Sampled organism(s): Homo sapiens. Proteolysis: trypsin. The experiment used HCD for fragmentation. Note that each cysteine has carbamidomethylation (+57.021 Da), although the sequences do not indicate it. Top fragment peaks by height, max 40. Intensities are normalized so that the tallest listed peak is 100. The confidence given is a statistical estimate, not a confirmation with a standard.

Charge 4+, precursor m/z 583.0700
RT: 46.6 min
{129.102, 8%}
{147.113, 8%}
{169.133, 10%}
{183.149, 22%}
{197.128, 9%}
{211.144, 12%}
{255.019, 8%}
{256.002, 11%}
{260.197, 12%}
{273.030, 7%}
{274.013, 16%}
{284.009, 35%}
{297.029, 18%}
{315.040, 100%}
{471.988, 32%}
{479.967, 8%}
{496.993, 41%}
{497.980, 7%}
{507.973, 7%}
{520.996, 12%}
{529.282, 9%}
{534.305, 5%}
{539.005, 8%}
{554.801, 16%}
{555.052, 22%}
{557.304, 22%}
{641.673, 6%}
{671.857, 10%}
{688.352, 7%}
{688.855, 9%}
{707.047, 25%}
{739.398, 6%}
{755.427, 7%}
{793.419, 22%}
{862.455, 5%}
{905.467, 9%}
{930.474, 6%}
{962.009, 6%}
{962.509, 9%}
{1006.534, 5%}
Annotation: 129.102 (y(1)-H2O) | 147.113 (y(1)) | 183.149 (a(2)) | 211.144 (b(2)) | 260.197 (y(2)) | 529.282 (y(14)+++) | 534.305 (internal PVLSH) | 554.801 (y(20)++++) | 555.052 (y(20)++++ 13C) | 557.304 (y(10)++) | 641.673 (y(17)+++) | 688.352 (y(12)++) | 688.855 (y(12)++ 13C) | 707.047 (y(19)+++) | 739.398 (y(20)+++) | 793.419 (y(14)++) | 905.467 (y(16)++) | 962.009 (y(17)++) | 962.509 (b(18)-NH3++)
Likeliest peptide: LPPVLSHPIFDNRAPNTAELK
Estimated probability: 90%
Chemical formula: C106H169N29O30
Calculated mass: 2328.2590 Da
Precursor mass error: -3.5 ppm
Bonds covered: 9 of 20
Protein match: Transcription factor p65 (RELA, Q04206)
Location: 175-195
Taxon: Homo sapiens
Measured neutral mass: 2328.251 Da